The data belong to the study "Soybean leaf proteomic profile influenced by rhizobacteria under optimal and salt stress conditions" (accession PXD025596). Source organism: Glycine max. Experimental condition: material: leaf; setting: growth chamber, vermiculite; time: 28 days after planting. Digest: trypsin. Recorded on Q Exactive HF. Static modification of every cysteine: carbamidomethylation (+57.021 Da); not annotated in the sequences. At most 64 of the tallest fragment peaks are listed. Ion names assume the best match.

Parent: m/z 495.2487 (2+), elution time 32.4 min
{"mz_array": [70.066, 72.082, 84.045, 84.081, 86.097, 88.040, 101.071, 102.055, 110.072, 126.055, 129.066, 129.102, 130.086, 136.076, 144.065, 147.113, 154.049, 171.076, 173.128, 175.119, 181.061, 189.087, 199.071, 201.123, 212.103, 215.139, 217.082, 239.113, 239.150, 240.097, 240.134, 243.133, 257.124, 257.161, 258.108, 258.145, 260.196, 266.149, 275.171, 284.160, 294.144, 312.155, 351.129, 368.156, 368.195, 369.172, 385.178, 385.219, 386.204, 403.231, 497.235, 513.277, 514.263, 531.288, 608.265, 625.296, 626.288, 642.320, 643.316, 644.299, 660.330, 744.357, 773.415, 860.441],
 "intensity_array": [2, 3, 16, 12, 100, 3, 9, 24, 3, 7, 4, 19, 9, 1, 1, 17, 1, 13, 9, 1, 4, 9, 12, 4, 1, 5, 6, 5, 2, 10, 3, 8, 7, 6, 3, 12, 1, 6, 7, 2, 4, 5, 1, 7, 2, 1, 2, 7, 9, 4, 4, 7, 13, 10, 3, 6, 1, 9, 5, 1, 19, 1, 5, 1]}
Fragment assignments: imm(E-H2O) 84.05; imm(K-NH3) 84.08; imm(L/I) 86.10; imm(Q) 101.07; a1 102.06; y1-H2O 129.10; y1-NH3 130.09; y1 147.11; int SL-CO 173.13; a2 189.09; b2-H2O 199.07; int SL 201.12; int LE-CO 215.14; b2 217.08; int EQ-H2O 240.10; int LE 243.13; int QQ 257.12; y2-H2O 257.16; int EQ 258.11; y2-NH3 258.15; y4^2 266.15; y2 275.17; b3-H2O 312.16; y3-H2O 385.22; y3-NH3 386.20; y3 403.23; y4-H2O 513.28; y4-NH3 514.26; y4 531.29; y5-H2O 642.32; y5 660.33; y6 773.42; y7 860.44
First choice: ESLEQQQK, probability 0.99
PTMs: none
Chemical formula: C40H68N12O17
Calculated mass: 988.4825 Da
Error: +0.3 ppm
Explained intensity: 80%
Bonds covered: 7 of 7
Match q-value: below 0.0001
Neutral mass: 988.483 Da